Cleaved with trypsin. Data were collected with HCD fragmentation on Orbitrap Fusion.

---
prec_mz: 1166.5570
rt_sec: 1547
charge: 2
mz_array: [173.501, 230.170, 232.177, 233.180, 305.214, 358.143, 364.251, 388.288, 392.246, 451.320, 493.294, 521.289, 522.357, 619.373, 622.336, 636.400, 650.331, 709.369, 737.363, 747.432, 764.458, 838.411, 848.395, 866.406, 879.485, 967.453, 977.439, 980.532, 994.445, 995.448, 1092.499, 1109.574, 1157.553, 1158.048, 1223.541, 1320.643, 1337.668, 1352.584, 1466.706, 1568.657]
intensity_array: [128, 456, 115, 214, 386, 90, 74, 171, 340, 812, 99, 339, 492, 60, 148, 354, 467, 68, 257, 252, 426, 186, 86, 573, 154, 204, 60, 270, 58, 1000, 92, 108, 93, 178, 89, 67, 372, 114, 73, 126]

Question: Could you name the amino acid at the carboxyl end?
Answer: Lysine, K.

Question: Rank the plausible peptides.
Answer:
  (tmtpro)-SEESEEPMETDQNAK(tmtpro) | very high

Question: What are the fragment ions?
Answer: 995.448 = b6, 451.320 = y1, 866.406 = b5, 522.357 = y2, 650.331 = b3, 764.458 = y4, 305.214 = tag ion, 1337.668 = y9, 636.400 = y3, 392.246 = b1, 521.289 = b2, 980.532 = y6, 737.363 = b4, 747.432 = y4-NH3, 967.453 = a6, 838.411 = a5, 1158.048 = prec-NH3++, 879.485 = y5, 622.336 = a3, 1568.657 = b11, 1352.584 = b9, 1109.574 = y7, 493.294 = a2, 1157.553 = prec-H2O++, 1092.499 = b7, 358.143 = internal-EPM, 1223.541 = b8, 848.395 = b5-H2O, 364.251 = a1, 1466.706 = y10, 709.369 = a4, 1320.643 = y9-NH3, 619.373 = y3-NH3, 977.439 = b6-H2O

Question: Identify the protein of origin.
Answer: Heat shock 70 kDa protein 4 (Hspa4, O88600), residues 503 to 517.

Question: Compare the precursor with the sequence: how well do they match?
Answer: From the calculated m/z, 1166.5589, an error of -1.7 ppm follows.

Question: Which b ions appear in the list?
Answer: b1, b2, b3, b4, b5, b6, b7, b8, b9 and b11.

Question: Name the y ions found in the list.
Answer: y1, y2, y3, y4, y5, y6, y7, y9 and y10.